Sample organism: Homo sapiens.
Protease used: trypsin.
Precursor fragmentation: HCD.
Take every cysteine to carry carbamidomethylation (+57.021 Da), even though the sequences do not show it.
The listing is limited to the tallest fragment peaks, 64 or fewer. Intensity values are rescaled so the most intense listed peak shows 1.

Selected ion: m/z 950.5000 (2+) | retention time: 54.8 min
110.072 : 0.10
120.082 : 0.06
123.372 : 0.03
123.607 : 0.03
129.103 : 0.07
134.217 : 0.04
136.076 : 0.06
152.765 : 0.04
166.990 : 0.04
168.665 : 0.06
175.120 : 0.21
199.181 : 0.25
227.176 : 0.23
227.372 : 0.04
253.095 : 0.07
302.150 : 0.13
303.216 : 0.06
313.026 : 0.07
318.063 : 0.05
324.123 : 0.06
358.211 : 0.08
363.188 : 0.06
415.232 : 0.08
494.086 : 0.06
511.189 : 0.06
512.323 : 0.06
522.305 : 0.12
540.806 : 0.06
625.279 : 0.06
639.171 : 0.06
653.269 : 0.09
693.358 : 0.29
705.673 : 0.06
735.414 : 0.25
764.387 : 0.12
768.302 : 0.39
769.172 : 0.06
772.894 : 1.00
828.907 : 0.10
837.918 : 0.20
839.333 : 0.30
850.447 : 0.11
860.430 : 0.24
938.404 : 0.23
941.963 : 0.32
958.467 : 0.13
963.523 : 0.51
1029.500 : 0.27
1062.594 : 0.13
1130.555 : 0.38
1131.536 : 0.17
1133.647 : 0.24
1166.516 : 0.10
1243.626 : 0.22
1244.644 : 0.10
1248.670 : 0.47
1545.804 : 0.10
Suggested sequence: LIEPGFLTAFEYSEKR
How sure: near certain
Modified residues: none | Theoretical neutral mass: 1898.9778 Da | Precursor error: +4.0 ppm | Intensity explained: 36% | Protein match: Meiotic recombination protein DMC1/LIM15 homolog (DMC1, Q14565) | Taxon: Homo sapiens | Neutral mass: 1898.985 Da | Order taken from the database: P4-F6, F10-E14
Peak assignments: y1 at 175.120, y2 at 303.216, y7 at 958.467, y8 at 1029.500, y9 at 1130.555, y10 at 1243.626, y13²⁺ at 772.894, b2 at 227.176, y3-NH3 at 415.232, y13-NH3²⁺ at 764.387, y14-NH3²⁺ at 828.907, a2 at 199.181, PGF internal at 302.150, F immonium at 120.082, Y immonium at 136.076